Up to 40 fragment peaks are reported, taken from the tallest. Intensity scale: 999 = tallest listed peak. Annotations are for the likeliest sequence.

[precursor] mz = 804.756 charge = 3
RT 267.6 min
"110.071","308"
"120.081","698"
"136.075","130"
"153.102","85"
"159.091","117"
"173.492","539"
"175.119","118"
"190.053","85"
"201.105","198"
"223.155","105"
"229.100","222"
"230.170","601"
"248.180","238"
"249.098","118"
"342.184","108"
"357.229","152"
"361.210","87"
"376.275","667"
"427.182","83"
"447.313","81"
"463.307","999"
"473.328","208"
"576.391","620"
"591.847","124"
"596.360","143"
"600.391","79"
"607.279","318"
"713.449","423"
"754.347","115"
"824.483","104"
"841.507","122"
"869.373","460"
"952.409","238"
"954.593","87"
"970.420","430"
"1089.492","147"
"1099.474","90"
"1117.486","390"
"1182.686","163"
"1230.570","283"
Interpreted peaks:
ion	m/z
y2	463.307
F immonium	120.081
y1	376.275
y3	576.391
tag ion	230.170
b5	869.373
b6	970.420
y4	713.449
b7	1117.486
b3	607.279
H immonium	110.071
b8	1230.570
b6-H2O	952.409
internal PM	229.100
internal PM-CO	201.105
y8	1182.686
y4^2	357.229
a7	1089.492
y8^2	591.847
y5	841.507
b4	754.347
internal LPM	342.184
y2-H2O^2	223.155
y5-NH3	824.483
b7-H2O	1099.474
b1	361.210
y6	954.593
Proposed sequence: (tmt)-MMDFDTFLPMLQHISK(tmt)
Chance of being right: 0.99
Mods: a TMT 6/10/11-plex tag on the N-terminus and a TMT 6/10/11-plex tag on K16
Elemental formula: C104[13C]8H176N22[15N]2O28S3
Observed mass: 2411.246 Da
Order not shown by the fragments: M2-D3, P9-M10

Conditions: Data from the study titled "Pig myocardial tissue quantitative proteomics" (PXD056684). The sample under study is from Sus scrofa domesticus. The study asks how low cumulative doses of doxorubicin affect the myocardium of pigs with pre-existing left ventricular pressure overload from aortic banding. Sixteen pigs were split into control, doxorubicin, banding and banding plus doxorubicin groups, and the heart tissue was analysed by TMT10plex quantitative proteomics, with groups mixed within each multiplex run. Protease: trypsin. How were the spectra acquired? On Orbitrap Fusion, using HCD.